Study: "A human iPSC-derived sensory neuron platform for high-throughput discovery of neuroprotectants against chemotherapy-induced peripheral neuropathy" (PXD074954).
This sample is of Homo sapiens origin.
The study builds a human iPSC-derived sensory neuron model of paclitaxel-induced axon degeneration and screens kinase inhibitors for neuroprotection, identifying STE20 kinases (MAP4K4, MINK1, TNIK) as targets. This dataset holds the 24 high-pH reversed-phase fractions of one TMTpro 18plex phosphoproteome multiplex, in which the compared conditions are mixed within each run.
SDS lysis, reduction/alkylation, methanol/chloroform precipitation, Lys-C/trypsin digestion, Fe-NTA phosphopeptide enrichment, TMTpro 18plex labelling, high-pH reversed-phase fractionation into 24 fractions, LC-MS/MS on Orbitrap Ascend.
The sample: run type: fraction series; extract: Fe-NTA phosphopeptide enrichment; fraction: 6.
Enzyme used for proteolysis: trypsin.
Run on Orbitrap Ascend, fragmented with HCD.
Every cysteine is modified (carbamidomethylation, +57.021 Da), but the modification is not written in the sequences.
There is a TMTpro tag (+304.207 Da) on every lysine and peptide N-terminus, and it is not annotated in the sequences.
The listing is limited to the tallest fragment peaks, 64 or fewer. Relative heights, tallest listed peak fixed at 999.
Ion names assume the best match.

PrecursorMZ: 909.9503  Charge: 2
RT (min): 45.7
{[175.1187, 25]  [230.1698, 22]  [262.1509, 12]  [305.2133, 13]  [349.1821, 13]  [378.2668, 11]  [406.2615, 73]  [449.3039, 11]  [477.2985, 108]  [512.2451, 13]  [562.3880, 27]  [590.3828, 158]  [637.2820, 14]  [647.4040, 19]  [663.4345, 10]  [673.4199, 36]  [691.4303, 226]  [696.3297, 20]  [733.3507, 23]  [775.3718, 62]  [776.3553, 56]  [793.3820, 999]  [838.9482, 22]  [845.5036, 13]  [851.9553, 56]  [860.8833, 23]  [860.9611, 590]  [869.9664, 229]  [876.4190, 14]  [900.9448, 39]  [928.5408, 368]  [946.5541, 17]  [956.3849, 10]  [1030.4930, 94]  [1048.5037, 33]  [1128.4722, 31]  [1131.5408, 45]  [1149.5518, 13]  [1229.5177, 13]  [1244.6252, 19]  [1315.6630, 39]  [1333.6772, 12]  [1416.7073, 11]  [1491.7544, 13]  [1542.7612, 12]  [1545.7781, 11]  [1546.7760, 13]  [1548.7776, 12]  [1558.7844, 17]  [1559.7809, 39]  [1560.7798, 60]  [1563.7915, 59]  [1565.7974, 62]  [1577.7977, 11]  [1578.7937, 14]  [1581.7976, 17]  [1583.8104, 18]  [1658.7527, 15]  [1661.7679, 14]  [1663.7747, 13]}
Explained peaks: 793.3820 is y7; 860.9611 is p-H3PO4 2+; 928.5408 is b7-H3PO4; 691.4303 is b4; 590.3828 is b3; 477.2985 is b2; 1030.4930 is y10-H3PO4; 406.2615 is b1; 775.3718 is y7-H2O; 776.3553 is y7-NH3; 1131.5408 is y11-H3PO4; 1315.6630 is y13-H3PO4; 900.9448 is p-H2O 2+; 673.4199 is b4-H2O; 1128.4722 is y10; 562.3880 is a3; 175.1187 is y1; 696.3297 is y6; 1244.6252 is y12-H3PO4; 876.4190 is y8-H3PO4; 512.2451 is y4; 349.1821 is y3; 1229.5177 is y11; 305.2133 is cleaved tag; 845.5036 is b6; 262.1509 is y2; 449.3039 is a2; 378.2668 is a1; 956.3849 is y8-H2O; 663.4345 is a4
First choice: TAITPGT[+79.9663]PPSYSSR
Estimated confidence: 99%
PTMs: phosphorylation on T7
Molecular formula: C70[13C]7H125N18[15N]2O28P
Theoretical neutral mass: 1817.8885 Da
Intensity explained: 78%
Cleavages seen: 11 of 13
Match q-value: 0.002
Precursor neutral mass: 1817.886 Da
Cleavage: one end was not made by the enzyme